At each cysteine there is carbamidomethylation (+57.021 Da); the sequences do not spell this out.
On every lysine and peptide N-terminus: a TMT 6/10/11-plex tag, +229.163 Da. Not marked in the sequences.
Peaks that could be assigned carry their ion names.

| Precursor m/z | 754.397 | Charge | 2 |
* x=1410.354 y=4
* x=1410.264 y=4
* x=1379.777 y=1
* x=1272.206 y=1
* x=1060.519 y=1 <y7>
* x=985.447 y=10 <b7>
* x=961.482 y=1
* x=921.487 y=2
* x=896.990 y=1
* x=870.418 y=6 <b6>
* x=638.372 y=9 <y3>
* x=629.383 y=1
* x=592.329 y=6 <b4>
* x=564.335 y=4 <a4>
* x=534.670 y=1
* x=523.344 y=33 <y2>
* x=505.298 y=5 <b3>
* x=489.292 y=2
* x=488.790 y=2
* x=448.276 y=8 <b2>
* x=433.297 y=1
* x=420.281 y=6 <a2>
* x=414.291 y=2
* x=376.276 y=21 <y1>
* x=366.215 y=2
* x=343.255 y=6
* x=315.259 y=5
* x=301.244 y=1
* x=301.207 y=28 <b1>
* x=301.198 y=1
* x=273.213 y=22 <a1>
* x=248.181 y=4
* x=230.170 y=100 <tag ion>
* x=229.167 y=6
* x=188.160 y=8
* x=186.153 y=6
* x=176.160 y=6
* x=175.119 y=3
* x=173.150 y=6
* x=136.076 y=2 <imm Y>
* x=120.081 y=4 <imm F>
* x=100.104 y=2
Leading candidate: AFGSYDDFK
Reliability: 99%
Alternatives: none
Theoretical neutral mass: 1506.7760 Da; Cleavages seen: 7 of 8; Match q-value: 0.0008

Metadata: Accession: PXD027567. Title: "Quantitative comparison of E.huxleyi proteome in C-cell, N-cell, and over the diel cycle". Sample: Emiliania huxleyi. Proteolysis was carried out with trypsin. Acquired on Q Exactive HF with HCD.